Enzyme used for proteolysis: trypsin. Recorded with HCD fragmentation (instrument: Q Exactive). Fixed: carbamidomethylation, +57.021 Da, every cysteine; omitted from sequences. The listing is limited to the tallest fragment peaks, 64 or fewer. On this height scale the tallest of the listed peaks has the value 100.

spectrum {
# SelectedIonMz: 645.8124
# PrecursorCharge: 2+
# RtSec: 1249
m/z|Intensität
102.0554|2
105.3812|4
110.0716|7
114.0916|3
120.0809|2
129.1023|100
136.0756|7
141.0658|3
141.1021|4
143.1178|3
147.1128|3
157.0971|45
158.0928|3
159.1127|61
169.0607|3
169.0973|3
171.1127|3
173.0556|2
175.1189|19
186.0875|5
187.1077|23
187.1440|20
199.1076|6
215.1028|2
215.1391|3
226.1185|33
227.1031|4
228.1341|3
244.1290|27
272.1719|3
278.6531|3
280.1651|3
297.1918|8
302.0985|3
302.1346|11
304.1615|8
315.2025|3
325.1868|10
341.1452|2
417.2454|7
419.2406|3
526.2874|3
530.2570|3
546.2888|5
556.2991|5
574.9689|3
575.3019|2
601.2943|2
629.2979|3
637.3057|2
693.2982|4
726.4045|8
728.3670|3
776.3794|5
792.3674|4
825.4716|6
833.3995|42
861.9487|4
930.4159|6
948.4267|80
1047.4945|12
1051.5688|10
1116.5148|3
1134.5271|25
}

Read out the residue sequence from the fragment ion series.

In neutral form, the 2+ precursor at m/z 645.8124 has a mass of 1289.610 Da.

y series, read from the C-terminus, beginning at water plus a proton (19.018):
y1 175.1189: +156.1011 = R
y2 304.1615: +129.0426 = E
y3 417.2454: +113.0839 = L/I
y4 546.2888: +129.0434 = E
y6 776.3794: +230.0906 = a gap that fits E + T, or M + V (order open)
y7 833.3995: +57.0201 = G
y8 948.4267: +115.0272 = D
y9 1047.4945: +99.0678 = V
y10 1134.5271: +87.0326 = S
Delta mass, final y ion to intact peptide (MH+): 156.09 = a gap that fits R, or G + V (order open)

Reading the b ions from the N-terminus, with a proton (1.007) as the start:
b 157.0971: +156.0898 = a gap that fits R, or G + V (order open)
b 244.1290: +87.0319 = S
b 1116.5148: +872.3858 = unidentified residues
Remainder from the last b ion to MH+ minus water: 156.09 = R

Partial sequence: <156.0898>SVDG<230.0906>ELER. L is written for L/I.

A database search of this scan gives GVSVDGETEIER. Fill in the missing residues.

156.0898: GV, 156.090 by calculation
230.0906: ET, 230.090 by calculation
Calculated mass 1289.610 Da; observed 1289.610 Da.

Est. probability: 0.99
Labelled peaks: 175.1189 -> y1, 304.1615 -> y2, 417.2454 -> y3, 546.2888 -> y4, 776.3794 -> y6, 833.3995 -> y7, 948.4267 -> y8, 1047.4945 -> y9, 1134.5271 -> y10, 157.0971 -> b2, 244.1290 -> b3, 1116.5148 -> b11, 158.0928 -> y1-NH3, 930.4159 -> y8-H2O, 226.1185 -> b3-H2O, 325.1868 -> b4-H2O, 129.1023 -> a2, 159.1127 -> int(VS-CO), 169.0973 -> int(VS-H2O), 173.0556 -> int(DG), 187.1077 -> int(VS), 215.1028 -> int(VD), 302.0985 -> int(DGE), 302.1346 -> int(SVD), 102.0554 -> immonium E
Likely also present: TIKEGDKNPEVGIHFPR (3+, m/z 646.35): 215.1391 -> b2, 272.1719 -> y2, 419.2406 -> y3, 556.2991 -> y4, 726.4045 -> y6, 825.4716 -> y7, 1051.5688 -> y9